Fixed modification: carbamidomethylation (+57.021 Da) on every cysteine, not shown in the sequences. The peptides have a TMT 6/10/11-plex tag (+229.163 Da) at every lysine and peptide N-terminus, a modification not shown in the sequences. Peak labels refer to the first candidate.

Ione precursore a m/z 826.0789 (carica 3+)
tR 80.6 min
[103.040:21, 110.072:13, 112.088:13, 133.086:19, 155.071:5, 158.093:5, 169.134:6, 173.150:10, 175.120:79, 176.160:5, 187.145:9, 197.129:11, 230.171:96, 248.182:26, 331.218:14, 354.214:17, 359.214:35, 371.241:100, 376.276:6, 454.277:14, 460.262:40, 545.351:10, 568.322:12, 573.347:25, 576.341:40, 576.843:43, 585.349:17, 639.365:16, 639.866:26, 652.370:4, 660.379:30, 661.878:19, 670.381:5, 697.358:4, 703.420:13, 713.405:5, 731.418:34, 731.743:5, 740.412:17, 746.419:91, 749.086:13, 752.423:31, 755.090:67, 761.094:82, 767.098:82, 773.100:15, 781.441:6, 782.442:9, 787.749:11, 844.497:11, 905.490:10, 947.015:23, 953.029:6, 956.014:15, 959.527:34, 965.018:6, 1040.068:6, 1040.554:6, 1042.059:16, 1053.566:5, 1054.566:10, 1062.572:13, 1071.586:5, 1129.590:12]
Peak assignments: 175.120: y1+ | 371.241: y3+ | 359.214: b1+ | 460.262: b2+ | 573.347: b3+ | 660.379: b4+ | 731.418: b5+ | 844.497: b6+ | 959.527: b7+ | 158.093: y1-NH3+ | 354.214: y3-NH3+ | 454.277: y4-H3PO4+ | 568.322: y5-H3PO4+ | 576.341: y8-H3PO4++ | 713.405: b5-H2O+ | 1129.590: b9-H3PO4+ | 331.218: a1+ | 545.351: a3+ | 703.420: a5+ | 112.088: imm(R-NH3) | 230.171: whole tag | 576.843: y8-H3PO4++ iso1
Peptide: ETISAIDTS[Phospho]PKENT[Phospho]PVR
Match confidence: 75%
Could also be: ETISAIDT[Phospho]SPKENT[Phospho]PVR (confidence 20%)
Positional isomers that this scan does not fully resolve.
Protein match: Protein shisa-6 (Shisa6, Q3UH99)
Organism: Mus musculus

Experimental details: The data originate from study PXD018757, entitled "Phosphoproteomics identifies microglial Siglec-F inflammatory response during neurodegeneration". organism=Mus musculus. Recorded for this sample: method: TMT labelled, phosphopeptide enrichment, LC-MS/MS. The enzyme used for digestion was trypsin. How were the ions fragmented? By HCD.